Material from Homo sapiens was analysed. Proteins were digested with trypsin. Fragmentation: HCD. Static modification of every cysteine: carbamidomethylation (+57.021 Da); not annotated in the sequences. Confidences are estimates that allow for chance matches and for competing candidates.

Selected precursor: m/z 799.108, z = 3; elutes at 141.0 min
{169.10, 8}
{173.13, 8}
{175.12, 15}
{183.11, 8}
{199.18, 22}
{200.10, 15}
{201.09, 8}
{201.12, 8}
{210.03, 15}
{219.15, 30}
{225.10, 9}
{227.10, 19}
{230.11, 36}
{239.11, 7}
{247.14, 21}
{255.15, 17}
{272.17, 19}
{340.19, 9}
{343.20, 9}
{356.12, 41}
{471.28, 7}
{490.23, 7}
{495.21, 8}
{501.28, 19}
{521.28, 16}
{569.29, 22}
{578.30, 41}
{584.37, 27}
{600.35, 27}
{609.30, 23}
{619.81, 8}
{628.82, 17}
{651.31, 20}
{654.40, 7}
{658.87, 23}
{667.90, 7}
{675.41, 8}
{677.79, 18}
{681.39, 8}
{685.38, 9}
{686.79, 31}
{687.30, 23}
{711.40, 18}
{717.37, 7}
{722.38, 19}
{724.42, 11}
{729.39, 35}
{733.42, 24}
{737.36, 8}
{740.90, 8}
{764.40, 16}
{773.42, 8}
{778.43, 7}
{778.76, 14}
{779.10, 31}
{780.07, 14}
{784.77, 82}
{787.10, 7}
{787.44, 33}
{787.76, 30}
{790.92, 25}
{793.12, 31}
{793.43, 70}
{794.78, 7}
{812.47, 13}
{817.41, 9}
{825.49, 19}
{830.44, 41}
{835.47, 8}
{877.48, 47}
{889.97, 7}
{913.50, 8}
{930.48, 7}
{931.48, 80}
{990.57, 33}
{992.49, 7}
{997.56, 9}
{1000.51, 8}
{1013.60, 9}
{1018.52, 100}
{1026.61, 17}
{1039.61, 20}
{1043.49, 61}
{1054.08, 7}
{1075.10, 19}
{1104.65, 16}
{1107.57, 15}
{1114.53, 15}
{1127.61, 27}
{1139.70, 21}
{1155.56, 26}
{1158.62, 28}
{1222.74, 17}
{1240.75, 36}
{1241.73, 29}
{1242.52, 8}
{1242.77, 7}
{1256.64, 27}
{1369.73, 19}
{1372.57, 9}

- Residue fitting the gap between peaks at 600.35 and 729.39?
  Spacing 129.04 -> glutamate (E), residue mass 129.04.

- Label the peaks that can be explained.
  - y1, 175.12
- y2-17, 255.15
- y2, 272.17
- internal PEL, 340.19
- y4, 501.28
- y10-18^2, 569.29
- y10^2, 578.30
- y5, 600.35
- y11-18^2, 619.81
- y11^2, 628.82
- y6, 729.39
- precursor-17^3, 793.43
- y7, 830.44
- b15-17^2, 889.97
- y8, 931.48
- y9-18, 1000.51
- y9, 1018.52
- b8, 1026.61
- b9, 1139.70
- b10-18, 1222.74
- b10, 1240.75

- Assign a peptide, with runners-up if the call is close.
  [Carbamyl]-FVIKRPELLTHSTTEVTQPR [probable, 85%]; FVIK[Carbamyl]RPELLTHSTTEVTQPR [unlikely, 15%]
Too few site-determining ions to place the modification firmly.

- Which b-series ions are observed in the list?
  b8, b9 and b10.

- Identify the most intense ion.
  For m/z 1018.52, the assignment is y9: the last 9 residues (STTEVTQPR), charge 1+.

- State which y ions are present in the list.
  y1, y2, y4, y5, y6, y7, y8, y9, y10 and y11.